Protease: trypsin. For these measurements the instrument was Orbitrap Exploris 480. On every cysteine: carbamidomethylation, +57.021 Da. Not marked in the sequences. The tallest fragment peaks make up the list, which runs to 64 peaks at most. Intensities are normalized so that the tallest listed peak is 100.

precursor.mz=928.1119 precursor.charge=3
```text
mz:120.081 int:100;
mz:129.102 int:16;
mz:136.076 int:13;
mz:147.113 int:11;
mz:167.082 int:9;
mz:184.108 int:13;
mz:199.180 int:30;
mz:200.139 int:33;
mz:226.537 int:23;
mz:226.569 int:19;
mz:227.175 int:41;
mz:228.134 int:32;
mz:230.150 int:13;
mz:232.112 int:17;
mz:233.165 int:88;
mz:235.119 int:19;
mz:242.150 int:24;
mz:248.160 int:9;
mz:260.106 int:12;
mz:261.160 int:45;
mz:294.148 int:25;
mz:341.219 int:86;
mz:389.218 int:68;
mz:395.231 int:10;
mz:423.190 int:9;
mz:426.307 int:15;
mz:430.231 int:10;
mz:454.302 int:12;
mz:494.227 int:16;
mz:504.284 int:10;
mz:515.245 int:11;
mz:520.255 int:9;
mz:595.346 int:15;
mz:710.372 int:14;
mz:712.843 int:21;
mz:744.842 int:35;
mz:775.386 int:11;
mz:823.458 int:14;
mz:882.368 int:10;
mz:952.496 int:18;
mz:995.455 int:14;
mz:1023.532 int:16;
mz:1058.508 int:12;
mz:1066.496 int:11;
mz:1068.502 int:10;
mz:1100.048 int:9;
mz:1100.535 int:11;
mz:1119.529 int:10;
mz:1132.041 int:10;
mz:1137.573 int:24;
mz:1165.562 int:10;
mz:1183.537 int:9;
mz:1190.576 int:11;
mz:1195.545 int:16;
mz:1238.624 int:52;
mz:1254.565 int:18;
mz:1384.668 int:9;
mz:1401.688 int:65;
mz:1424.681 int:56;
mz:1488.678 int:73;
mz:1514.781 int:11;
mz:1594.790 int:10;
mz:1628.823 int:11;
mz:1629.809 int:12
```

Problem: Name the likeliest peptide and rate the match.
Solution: FLQMFGDTALGIPHADFENALAEM(ox)K
Certainty: very strong
Not ruled out: none

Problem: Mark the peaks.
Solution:
120.081: immonium F
129.102: y1-H2O
147.113: y1
230.150: y2-CH4SO
233.165: a2
242.150: int(ALG)
261.160: b2
294.148: y2
389.218: b3
423.190: y3
430.231: y4-CH4SO
494.227: y4
520.255: b4
712.843: y13-CH4SO++
744.842: y13++
1058.508: y20++
1068.502: y9
1119.529: y10-CH4SO
1132.041: y21++
1183.537: y10
1254.565: y11
1424.681: y13-CH4SO
1488.678: y13
1594.790: y15-CH4SO
Probably mixed in: ILNIYTNAEIDSLFTK, charge 2, m/z 928.00; its peaks: b2 227.175, y2 248.160, b3 341.219, y3 395.231, b4 454.302, y5 595.346, y6 710.372, y7 823.458, y8 952.496, y9 1023.532, y10 1137.573, y11 1238.624, y12 1401.688, y13 1514.781, y14 1628.823